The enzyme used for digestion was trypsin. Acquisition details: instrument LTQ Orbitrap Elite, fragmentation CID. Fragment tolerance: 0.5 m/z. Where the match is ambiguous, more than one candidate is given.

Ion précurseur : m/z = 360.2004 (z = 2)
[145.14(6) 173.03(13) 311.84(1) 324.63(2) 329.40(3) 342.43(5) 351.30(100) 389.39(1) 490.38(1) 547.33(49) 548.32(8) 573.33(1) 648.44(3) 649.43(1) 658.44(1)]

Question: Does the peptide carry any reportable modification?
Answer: No modifications to list.

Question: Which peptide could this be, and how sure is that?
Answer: ATGTLEK [firm, 99%]

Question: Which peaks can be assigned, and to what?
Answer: y3 389.39; y5 547.33; y6 648.44; y6++ 324.63; b2 173.03; b6 573.33; a2 145.14; parent-H2O++ 351.30; y5 iso1 548.32; y6 iso1 649.43

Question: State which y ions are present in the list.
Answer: y3, y5 and y6.

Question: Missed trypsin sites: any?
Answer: There are none.

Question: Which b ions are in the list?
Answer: b2 and b6.

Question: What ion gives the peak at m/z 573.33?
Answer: m/z 573.33 is labelled b6, which refers to the first 6 residues (ATGTLE), charge 1+.